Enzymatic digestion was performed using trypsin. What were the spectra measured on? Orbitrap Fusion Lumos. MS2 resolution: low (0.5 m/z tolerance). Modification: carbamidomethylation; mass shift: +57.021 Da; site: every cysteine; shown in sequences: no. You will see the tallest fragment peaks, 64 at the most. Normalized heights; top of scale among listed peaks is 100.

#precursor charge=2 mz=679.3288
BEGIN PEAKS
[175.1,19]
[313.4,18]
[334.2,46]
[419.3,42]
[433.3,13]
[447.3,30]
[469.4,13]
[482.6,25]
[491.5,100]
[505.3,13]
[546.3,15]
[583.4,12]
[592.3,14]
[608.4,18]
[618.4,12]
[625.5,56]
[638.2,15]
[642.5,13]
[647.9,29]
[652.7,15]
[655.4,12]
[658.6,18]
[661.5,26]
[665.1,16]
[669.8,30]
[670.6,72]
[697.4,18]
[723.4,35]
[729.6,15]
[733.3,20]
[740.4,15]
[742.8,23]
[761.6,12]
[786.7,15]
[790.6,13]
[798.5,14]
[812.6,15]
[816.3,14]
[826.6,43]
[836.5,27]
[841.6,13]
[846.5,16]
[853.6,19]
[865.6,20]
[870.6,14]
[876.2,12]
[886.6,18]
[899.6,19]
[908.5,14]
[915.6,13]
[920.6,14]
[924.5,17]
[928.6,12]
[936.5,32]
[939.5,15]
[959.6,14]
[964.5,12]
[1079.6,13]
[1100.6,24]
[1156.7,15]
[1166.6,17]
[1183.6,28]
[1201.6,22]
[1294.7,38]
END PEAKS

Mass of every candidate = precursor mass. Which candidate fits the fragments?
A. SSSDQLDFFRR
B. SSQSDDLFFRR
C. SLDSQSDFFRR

Candidate A. The counts of b and y ions that match are 10 for A, 7 for B and 7 for C.

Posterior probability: 0.99
Fragment matches: 175.1 b2 or y1 | 491.5 y7++ | 505.3 b5 | 592.3 y9++ or b10++ | 608.4 y4-NH3 | 618.4 b6 | 625.5 y4 | 670.6 p-H2O++ | 723.4 y5-NH3 | 733.3 b7 | 740.4 y5 | 836.5 y6-NH3 | 853.6 y6 | 964.5 y7-NH3 | 1079.6 y8-NH3 | 1166.6 y9-NH3 or b10-NH3 | 1183.6 b10 or y9